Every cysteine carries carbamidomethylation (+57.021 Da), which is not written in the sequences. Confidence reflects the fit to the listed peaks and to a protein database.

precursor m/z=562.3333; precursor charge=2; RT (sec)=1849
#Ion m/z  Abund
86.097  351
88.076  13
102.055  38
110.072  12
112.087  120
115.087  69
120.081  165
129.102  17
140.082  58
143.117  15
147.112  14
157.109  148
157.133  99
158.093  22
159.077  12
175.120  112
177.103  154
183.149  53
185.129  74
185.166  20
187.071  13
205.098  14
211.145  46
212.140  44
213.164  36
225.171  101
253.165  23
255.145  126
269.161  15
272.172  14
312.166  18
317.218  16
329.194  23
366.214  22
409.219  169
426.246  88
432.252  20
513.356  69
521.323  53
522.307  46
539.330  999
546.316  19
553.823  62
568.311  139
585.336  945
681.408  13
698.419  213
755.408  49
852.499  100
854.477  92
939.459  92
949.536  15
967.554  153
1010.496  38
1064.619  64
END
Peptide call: RLVTDLPGPR (confidence 99%)
Calculated monoisotopic mass: 1122.6509 Da | Precursor mass error: +1.0 ppm | Bonds covered: 8 of 9 | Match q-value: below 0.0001 | Order taken from the database: T4-D5
Interpreted peaks:
* 86.097 = imm. L/I
* 112.087 = imm. R-NH3
* 157.109 = y1-H2O
* 158.093 = y1-NH3
* 175.120 = y1
* 183.149 = internal-LP-CO
* 211.145 = internal-LP
* 253.165 = b2-NH3
* 255.145 = y2-NH3
* 272.172 = y2
* 312.166 = y3-NH3
* 329.194 = y3
* 409.219 = y4-NH3
* 426.246 = y4
* 522.307 = y5-NH3
* 539.330 = y5
* 553.823 = prec-NH3²⁺
* 568.311 = b5-NH3
* 585.336 = b5
* 698.419 = b6
* 755.408 = y7
* 852.499 = b8
* 854.477 = y8
* 949.536 = b9
* 967.554 = y9

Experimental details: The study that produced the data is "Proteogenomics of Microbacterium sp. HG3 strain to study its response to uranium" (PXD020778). The sample is from Microbacterium sp. Protein cleavage by trypsin. Instrument of acquisition: Q Exactive HF.